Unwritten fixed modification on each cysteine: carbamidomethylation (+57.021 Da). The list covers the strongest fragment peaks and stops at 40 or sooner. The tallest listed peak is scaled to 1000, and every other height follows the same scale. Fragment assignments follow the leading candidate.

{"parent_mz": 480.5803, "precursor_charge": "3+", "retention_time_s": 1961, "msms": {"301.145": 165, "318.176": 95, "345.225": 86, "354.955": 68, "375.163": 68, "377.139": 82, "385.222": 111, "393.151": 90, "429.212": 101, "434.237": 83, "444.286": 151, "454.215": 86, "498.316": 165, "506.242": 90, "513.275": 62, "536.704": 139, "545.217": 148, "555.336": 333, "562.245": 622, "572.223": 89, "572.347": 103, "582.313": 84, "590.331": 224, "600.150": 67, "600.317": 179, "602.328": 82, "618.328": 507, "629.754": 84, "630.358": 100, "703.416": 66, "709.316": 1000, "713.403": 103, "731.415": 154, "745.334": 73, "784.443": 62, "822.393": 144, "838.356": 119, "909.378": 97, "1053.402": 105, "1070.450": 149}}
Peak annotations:
  318.18 y3
  562.25 y5
  709.32 y6
  822.39 y7
  618.33 b6
  731.42 b7
  301.15 y3-17
  429.21 y4-18
  545.22 y5-17
  600.32 b6-18
  713.40 b7-18
  590.33 a6
  703.42 a7
Likeliest peptide: KIGMTSIFDENGK
Certainty: good, 90%
Alternative assignments: none close
Calculated monoisotopic mass: 1438.7126 Da
Precursor error: +4.5 ppm
Share of listed intensity explained: 55%
Cleavages seen: 4 of 12
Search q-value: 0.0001
Observed mass: 1438.719 Da

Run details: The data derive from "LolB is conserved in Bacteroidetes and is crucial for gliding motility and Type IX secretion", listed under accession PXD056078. The sample analysed here came from Flavobacterium johnsoniae. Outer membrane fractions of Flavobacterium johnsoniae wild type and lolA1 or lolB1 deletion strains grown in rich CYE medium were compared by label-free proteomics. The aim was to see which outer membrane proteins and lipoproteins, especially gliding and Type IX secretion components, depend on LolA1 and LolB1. Protein digestion was performed with trypsin. The instrument in this experiment was timsTOF Pro.